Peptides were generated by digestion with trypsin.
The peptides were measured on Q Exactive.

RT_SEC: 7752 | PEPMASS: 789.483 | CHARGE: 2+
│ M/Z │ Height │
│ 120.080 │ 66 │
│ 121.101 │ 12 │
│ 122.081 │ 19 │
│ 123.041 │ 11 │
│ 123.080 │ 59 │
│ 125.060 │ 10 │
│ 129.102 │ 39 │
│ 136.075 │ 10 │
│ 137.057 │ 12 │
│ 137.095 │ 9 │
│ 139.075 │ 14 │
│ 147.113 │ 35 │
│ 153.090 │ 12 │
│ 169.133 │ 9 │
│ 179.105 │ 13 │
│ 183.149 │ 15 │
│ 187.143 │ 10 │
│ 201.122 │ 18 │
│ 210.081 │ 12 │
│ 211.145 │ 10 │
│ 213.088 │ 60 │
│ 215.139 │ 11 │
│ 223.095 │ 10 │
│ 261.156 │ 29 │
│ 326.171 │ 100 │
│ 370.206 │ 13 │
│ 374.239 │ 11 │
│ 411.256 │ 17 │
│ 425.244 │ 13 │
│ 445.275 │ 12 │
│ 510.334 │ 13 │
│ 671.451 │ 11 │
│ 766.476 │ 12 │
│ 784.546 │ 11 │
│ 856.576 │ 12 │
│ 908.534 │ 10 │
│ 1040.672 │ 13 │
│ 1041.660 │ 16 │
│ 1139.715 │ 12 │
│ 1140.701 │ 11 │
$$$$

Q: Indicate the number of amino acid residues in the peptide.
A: It has 15 residues.

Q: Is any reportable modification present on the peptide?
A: No modifications to list.

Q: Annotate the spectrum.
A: 129.102 is y1-H2O, 147.113 is y1, 183.149 is a2, 211.145 is b2, 261.156 is y2, 326.171 is b3, 370.206 is int. NAAI, 374.239 is y3, 445.275 is y4, 671.451 is y6, 1139.715 is y11

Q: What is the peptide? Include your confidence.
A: LPDLVNAAILLALNK
Conf.: 99%
Could also be: nothing close

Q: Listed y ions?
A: y1, y2, y3, y4, y6 and y11.

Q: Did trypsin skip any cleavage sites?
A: The peptide contains none.

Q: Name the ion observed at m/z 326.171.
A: The identity of the m/z 326.171 peak is b3: the first 3 residues (LPD), charge 1+.